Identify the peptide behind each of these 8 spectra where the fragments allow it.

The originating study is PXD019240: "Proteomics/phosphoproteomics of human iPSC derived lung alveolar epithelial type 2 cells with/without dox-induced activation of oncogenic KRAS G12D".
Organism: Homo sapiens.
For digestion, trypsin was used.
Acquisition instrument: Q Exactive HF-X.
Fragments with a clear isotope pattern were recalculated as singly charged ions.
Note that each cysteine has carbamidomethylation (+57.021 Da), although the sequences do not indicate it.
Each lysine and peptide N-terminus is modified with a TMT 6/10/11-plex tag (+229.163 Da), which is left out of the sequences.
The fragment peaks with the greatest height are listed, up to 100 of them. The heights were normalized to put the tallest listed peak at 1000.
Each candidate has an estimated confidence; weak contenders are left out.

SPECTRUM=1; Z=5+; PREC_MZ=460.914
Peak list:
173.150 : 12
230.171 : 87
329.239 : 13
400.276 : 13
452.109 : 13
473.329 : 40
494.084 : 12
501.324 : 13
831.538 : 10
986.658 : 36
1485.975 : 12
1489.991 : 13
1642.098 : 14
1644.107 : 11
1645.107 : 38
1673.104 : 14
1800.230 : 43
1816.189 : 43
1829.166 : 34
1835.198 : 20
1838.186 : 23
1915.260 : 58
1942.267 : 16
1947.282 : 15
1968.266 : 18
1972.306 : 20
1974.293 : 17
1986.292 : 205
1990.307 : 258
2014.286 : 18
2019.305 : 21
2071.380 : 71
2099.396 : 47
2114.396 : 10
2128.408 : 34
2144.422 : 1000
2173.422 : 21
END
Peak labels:
230.171 cleaved tag
1800.230 y8
473.329 y2
986.658 y10 2+
1972.306 y10
400.276 b2
501.324 b3
329.239 b1
Putative peptide: VATPKKASKPK
Conf.: high, 90%
Modified residues: only the fixed ones; Monoisotopic mass: 2299.5330 Da; Cleavages seen: 4 of 10; Species: Homo sapiens; Measured neutral mass: 2299.534 Da

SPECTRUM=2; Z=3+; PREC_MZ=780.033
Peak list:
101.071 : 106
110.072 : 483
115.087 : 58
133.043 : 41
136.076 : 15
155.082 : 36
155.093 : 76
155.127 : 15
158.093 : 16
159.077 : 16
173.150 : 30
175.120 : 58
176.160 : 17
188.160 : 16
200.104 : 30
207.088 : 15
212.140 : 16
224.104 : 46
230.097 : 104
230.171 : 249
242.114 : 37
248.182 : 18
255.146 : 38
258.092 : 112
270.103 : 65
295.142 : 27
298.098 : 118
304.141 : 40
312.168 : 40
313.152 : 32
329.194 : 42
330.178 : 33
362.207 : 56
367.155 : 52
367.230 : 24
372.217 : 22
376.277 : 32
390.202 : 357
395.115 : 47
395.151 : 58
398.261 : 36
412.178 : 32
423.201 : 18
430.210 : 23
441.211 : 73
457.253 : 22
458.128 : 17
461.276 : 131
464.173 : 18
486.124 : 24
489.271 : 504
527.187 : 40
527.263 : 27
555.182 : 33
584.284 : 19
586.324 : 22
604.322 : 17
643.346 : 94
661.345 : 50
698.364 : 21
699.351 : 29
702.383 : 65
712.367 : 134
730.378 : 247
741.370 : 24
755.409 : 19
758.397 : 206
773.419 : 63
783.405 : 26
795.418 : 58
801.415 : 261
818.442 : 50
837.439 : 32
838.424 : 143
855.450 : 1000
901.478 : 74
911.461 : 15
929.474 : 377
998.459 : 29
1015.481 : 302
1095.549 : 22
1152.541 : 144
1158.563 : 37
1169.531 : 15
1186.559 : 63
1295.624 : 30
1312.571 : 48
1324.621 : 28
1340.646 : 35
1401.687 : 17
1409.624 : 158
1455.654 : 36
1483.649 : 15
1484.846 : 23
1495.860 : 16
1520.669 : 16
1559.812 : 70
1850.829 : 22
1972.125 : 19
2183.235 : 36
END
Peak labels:
855.450 y8
489.271 b2
110.072 imm(H)
929.474 b7
390.202 b1
1015.481 y9
801.415 b6
230.171 cleaved tag
730.378 b5
758.397 y7
1409.624 y12
1152.541 y10
838.424 y8-NH3
712.367 b5-H2O
461.276 a2
298.098 internal-CH
258.092 internal-PC
101.071 imm(Q)
230.097 internal-PC-CO
643.346 b4
901.478 a7
441.211 internal-PGSAQ
702.383 a5
270.103 internal-CH-CO
1186.559 b9
773.419 a6
395.151 internal-PCH
175.120 y1
362.207 a1
661.345 y6
1312.571 y11
224.104 internal-PGS-H2O
329.194 y3
133.043 imm(C(cam))
312.168 y3-NH3
255.146 y2-NH3
242.114 internal-PGS
1158.563 a9
1455.654 a11
155.082 internal-PG
555.182 internal-PCHC
313.152 internal-PGSA
200.104 internal-AQ
998.459 y9-NH3
527.263 internal-PPGFQ
783.405 b6-H2O
741.370 y7-NH3
430.210 internal-PGFQ
457.253 y4
586.324 b3
584.284 internal-PPGFQG
458.128 internal-CHC
604.322 y5
1520.669 y13-NH3
159.077 internal-SA
158.093 y1-NH3
1483.649 b11
911.461 b7-H2O
1169.531 b9-NH3
Putative peptide: CVPGSAQPCHCPPGFQGPR
Conf.: very high, 99%
Modified residues: only the fixed ones; Monoisotopic mass: 2337.0768 Da; Cleavages seen: 17 of 18; Species: Homo sapiens; Measured neutral mass: 2337.077 Da

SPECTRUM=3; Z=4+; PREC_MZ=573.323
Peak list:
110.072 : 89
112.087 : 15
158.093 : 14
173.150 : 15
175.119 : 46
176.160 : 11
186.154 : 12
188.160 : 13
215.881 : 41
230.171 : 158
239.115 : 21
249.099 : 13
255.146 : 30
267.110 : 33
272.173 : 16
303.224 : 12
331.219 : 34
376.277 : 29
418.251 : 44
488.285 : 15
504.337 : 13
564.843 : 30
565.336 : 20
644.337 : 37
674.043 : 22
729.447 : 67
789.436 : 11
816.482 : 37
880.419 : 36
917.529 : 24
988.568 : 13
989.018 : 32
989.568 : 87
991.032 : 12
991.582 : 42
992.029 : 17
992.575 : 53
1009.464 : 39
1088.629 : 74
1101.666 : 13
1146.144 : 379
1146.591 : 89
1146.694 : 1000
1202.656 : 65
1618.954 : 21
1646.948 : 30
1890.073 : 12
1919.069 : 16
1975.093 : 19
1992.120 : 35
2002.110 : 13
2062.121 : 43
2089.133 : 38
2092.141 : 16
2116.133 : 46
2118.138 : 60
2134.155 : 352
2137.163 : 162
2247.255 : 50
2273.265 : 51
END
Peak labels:
230.171 cleaved tag
1088.629 y8
1202.656 b7
175.119 y1
644.337 y6
255.146 y2-NH3
1646.948 b9
1618.954 a9
272.173 y2
112.087 imm(R-NH3)
158.093 y1-NH3
Putative peptide: SNQNGKDSKPSSTPR
Conf.: high, 90%
Modified residues: only the fixed ones; Monoisotopic mass: 2289.2646 Da; Cleavages seen: 4 of 14; Species: Homo sapiens; Measured neutral mass: 2289.263 Da

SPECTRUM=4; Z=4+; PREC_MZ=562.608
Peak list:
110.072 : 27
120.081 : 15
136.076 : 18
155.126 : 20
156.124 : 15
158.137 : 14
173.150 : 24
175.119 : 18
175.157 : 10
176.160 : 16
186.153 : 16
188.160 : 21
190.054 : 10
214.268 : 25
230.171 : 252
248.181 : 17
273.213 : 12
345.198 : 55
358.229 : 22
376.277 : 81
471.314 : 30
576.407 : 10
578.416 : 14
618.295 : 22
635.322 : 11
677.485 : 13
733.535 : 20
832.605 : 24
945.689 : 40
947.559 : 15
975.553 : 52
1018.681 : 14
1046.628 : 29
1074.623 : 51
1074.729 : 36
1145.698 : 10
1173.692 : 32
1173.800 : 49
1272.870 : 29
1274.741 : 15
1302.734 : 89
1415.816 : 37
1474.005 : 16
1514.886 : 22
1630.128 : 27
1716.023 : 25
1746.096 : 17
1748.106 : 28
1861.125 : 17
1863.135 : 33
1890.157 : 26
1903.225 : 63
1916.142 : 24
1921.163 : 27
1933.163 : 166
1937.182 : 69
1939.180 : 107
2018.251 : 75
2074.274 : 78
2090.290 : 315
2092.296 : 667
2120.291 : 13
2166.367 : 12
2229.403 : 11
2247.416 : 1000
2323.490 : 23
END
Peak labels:
2247.416 prec
230.171 cleaved tag
1302.734 b8
376.277 y1
1903.225 y11
345.198 b1
975.553 b5
1074.623 b6
1173.800 y6
945.689 y4
1415.816 b9
1074.729 y5
1173.692 b7
1046.628 a6
1272.870 y7
1630.128 y8
832.605 y3
1514.886 b10
618.295 b4
733.535 y2
947.559 a5
1274.741 a8
1145.698 a7
Putative peptide: DSGEKVVEIVKK
Conf.: very high, 99%
Modified residues: only the fixed ones; Monoisotopic mass: 2246.4021 Da; Cleavages seen: 9 of 11; Species: Homo sapiens; Measured neutral mass: 2246.403 Da

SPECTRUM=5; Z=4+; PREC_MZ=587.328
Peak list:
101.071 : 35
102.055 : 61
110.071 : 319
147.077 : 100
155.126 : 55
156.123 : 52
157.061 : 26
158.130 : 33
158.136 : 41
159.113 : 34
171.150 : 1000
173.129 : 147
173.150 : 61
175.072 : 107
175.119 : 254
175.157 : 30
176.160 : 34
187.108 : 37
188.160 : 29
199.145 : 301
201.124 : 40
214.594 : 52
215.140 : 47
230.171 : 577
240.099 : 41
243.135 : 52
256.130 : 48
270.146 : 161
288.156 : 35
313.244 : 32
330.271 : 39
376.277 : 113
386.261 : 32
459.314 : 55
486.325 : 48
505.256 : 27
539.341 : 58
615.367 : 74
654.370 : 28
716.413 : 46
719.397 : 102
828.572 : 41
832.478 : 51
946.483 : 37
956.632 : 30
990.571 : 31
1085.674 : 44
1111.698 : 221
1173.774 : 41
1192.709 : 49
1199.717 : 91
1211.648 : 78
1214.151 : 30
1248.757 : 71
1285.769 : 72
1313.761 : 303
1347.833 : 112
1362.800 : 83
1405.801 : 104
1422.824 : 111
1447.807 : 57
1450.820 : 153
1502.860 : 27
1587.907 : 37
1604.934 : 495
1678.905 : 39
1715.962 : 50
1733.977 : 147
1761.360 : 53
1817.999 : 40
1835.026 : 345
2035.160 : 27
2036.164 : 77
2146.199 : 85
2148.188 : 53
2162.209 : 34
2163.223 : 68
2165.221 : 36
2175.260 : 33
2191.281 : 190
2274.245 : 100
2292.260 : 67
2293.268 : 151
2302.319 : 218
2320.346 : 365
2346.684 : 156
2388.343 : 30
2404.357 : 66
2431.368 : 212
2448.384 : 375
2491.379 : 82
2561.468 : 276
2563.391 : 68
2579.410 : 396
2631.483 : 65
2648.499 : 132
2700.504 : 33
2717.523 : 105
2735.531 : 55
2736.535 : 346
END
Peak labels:
230.171 cleaved tag
110.071 imm(H)
1313.761 b7
1450.820 b8
376.277 y1
1422.824 a8
719.397 y4-CH4SO
1199.717 b6
1285.769 a7
102.055 imm(E)
459.314 y2-CH4SO
832.478 y5-CH4SO
1085.674 b5
828.572 b3
101.071 imm(Q)
956.632 b4
Putative peptide: QLKQENNHLMEM[Oxidation]K
Conf.: low, 55%
Other candidates: QLKQENNHLM[Oxidation]EMK (very low, 35%)
Species: Homo sapiens; Measured neutral mass: 2345.283 Da

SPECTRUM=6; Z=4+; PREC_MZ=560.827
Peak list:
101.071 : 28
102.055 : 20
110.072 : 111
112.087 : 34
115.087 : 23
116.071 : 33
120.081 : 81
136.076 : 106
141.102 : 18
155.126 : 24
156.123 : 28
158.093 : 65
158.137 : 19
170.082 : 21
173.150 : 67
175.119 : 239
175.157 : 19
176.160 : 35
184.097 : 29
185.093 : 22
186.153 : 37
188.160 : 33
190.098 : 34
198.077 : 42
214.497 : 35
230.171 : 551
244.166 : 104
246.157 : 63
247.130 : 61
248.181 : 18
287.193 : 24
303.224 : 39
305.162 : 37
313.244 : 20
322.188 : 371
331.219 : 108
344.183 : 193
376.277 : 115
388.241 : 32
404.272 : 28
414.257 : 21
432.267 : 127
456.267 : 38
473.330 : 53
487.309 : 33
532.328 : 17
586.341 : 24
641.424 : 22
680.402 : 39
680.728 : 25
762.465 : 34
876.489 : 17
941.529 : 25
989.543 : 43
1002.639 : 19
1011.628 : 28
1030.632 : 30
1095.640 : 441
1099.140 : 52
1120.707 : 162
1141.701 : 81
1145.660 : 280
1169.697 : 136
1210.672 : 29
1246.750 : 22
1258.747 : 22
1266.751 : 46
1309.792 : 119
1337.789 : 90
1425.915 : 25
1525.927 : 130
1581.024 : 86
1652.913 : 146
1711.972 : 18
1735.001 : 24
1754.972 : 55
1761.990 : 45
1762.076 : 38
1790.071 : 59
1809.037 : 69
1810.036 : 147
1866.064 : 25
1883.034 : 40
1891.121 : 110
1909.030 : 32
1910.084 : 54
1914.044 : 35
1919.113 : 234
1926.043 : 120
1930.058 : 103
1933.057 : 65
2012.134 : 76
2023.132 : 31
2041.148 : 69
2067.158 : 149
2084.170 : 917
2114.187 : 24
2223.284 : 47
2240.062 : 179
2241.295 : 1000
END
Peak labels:
230.171 cleaved tag
1095.640 y7
322.188 y2
1145.660 b7
175.119 y1
1919.113 b12
1810.036 y12 13C
432.267 b2
1891.121 a12
331.219 b1
120.081 imm(F)
1809.037 y12
158.093 y1-NH3
1790.071 b11
1910.084 y13
303.224 a1
1762.076 a11
305.162 y2-NH3
112.087 imm(R-NH3)
1030.632 b6
1210.672 y8
404.272 a2
586.341 b4
1258.747 b8
414.257 b2-H2O
102.055 imm(E)
1002.639 a6
1711.972 y11
532.328 internal-SSK
Putative peptide: TTPGSKDLSSKEFR
Conf.: very high, 99%
Modified residues: only the fixed ones; Monoisotopic mass: 2239.2781 Da; Cleavages seen: 10 of 13; Species: Homo sapiens; Measured neutral mass: 2239.279 Da

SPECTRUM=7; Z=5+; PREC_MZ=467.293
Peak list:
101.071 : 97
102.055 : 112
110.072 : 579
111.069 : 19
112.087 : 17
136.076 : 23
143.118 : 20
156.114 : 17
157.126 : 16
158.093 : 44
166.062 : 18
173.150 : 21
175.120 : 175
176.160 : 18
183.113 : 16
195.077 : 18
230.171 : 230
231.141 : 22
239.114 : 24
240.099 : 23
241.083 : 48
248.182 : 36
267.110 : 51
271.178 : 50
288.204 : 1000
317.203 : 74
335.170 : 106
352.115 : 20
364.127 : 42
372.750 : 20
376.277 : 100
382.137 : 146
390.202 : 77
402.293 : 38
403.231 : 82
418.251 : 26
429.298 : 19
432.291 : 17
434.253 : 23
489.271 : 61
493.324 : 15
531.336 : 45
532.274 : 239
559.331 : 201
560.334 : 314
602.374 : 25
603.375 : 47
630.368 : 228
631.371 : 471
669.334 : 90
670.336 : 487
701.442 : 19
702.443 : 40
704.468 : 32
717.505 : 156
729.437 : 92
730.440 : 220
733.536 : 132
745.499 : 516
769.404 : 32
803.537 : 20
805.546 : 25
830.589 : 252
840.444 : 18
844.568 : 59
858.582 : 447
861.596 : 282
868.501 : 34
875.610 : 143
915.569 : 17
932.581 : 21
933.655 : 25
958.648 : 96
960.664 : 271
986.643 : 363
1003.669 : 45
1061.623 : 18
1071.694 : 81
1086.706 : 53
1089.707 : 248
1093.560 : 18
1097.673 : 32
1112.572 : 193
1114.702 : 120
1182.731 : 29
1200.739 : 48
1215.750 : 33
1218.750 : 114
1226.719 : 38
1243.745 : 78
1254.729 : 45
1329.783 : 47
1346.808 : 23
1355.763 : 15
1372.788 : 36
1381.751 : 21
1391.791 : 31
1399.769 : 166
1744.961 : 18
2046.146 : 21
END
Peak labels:
745.499 b3
858.582 b4
986.643 b5
861.596 y3
960.664 y4
830.589 a4
1089.707 y5
230.171 cleaved tag
717.505 a3
733.536 y2
1114.702 b6
1218.750 y6
102.055 imm(E)
376.277 y1
101.071 imm(Q)
958.648 a5
1071.694 y5-H2O
1243.745 b7
844.568 y3-NH3
1086.706 a6
1200.739 y6-H2O
1329.783 y7-NH3
1226.719 b7-NH3
1372.788 b8
1215.750 a7
1097.673 b6-NH3
1346.808 y7
1355.763 b8-NH3
Putative peptide: TGKLQQEEVQKK
Conf.: very high, 99%
Modified residues: only the fixed ones; Monoisotopic mass: 2331.4297 Da; Cleavages seen: 9 of 11; Species: Homo sapiens; Measured neutral mass: 2331.429 Da

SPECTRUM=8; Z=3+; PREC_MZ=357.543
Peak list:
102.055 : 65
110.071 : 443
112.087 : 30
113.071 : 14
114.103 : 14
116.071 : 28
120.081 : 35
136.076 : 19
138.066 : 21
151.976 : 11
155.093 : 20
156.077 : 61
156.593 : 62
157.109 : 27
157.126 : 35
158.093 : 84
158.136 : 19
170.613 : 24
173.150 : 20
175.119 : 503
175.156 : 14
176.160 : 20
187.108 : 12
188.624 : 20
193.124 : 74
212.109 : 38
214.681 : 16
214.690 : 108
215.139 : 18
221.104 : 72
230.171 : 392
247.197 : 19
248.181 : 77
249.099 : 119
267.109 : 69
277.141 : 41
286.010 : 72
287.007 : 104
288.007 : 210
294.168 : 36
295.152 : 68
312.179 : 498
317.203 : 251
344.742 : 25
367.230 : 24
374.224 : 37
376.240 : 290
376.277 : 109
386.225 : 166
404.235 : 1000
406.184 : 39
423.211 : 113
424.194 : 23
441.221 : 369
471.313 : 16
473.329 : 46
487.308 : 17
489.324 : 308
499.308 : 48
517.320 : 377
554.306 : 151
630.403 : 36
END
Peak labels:
404.235 b2
175.119 y1
312.179 y2
110.071 imm(H)
230.171 cleaved tag
517.320 b3
441.221 y3
489.324 a3
376.240 a2
317.203 b1
386.225 b2-H2O
554.306 y4
249.099 internal-EH-H2O
423.211 y3-H2O
158.093 y1-NH3
267.109 internal-EH
295.152 y2-NH3
102.055 imm(E)
156.593 y2 2+
499.308 b3-H2O
212.109 y3-H2O 2+
294.168 y2-H2O
630.403 b4
112.087 imm(R-NH3)
157.109 y1-H2O
424.194 y3-NH3
Putative peptide: SSLLEHR
Conf.: very high, 99%
Modified residues: only the fixed ones; Monoisotopic mass: 1069.6083 Da; Cleavages seen: 6 of 6; Measured neutral mass: 1069.607 Da